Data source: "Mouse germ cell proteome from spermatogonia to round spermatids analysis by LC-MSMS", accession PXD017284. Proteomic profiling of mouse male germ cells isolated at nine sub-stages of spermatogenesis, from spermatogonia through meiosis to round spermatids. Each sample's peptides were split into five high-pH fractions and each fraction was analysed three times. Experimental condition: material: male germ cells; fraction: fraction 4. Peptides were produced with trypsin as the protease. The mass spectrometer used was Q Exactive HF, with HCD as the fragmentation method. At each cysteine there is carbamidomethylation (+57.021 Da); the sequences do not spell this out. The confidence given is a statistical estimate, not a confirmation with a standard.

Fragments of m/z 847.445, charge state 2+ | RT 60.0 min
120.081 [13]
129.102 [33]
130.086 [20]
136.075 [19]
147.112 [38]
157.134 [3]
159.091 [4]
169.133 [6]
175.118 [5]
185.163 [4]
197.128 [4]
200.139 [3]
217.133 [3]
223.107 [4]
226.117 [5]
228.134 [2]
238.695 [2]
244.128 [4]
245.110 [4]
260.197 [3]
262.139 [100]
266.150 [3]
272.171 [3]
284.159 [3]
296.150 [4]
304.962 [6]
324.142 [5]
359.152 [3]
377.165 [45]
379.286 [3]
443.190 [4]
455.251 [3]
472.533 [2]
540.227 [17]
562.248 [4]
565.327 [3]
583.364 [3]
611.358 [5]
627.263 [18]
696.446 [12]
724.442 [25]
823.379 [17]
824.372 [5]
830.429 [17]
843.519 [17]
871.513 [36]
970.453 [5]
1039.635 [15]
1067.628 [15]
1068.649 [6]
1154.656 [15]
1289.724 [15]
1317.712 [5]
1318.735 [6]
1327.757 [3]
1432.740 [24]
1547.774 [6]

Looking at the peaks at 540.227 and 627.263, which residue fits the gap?
The interval measures 87.036 and matches serine (S), residue mass 87.032.

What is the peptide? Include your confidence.
RLNQVIFPVSYN(deam)DK
Estimated confidence: 0.99

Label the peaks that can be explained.
120.08 immonium F, 129.10 y1-H2O, 130.09 y1-NH3, 136.08 immonium Y, 147.11 y1, 169.13 internal PV-CO, 197.13 internal PV, 200.14 internal LN-CO, 228.13 internal LN, 244.13 y2-H2O, 245.11 y2-NH3, 262.14 y2, 266.15 internal PVS-H2O, 284.16 internal PVS, 359.15 y3-H2O, 377.17 y3, 540.23 y4, 562.25 internal PVSYN(deam), 583.36 a5, 611.36 b5, 627.26 y5, 696.45 a6, 724.44 b6, 823.38 y7, 843.52 a7, 871.51 b7, 970.45 y8, 1039.64 a9, 1067.63 b9, 1154.66 b10, 1289.72 a11, 1317.71 b11, 1432.74 b12, 1547.77 b13

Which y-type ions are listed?
y1, y2, y3, y4, y5, y7 and y8.

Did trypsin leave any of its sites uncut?
1 missed, following R1.